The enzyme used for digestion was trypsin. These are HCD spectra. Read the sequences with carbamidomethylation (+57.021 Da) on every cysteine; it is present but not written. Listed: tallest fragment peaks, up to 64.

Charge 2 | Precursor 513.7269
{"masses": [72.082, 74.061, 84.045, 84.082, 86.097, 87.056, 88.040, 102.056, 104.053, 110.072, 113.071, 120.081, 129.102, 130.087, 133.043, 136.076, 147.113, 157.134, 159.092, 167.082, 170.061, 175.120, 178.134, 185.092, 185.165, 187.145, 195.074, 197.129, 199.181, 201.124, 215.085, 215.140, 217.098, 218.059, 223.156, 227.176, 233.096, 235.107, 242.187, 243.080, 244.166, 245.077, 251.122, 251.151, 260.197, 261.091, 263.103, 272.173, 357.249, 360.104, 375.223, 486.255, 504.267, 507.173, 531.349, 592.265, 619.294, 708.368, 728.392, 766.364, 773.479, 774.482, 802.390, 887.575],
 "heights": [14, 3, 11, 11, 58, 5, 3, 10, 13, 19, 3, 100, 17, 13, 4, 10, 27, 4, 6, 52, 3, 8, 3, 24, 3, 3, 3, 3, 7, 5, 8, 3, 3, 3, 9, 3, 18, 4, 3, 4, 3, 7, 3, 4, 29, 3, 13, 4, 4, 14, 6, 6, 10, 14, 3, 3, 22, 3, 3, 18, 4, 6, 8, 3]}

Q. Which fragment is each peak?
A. [(147.113, "y1"), (260.197, "y2"), (375.223, "y3"), (504.267, "y4"), (619.294, "y5"), (766.364, "y6"), (261.091, "b2"), (129.102, "y1-H2O"), (130.087, "y1-NH3"), (242.187, "y2-H2O"), (486.255, "y4-H2O"), (243.080, "b2-H2O"), (102.056, "a1"), (233.096, "a2"), (235.107, "internal FD-CO"), (245.077, "internal DE"), (263.103, "internal FD"), (360.104, "internal DED"), (507.173, "internal FDED"), (84.045, "E-H2O immonium"), (84.082, "K-NH3 immonium"), (86.097, "L/I immonium"), (88.040, "D immonium"), (104.053, "M immonium"), (120.081, "F immonium")]

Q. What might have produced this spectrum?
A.
* EMFDEDIK (confidence 99%)

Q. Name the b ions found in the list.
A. b2.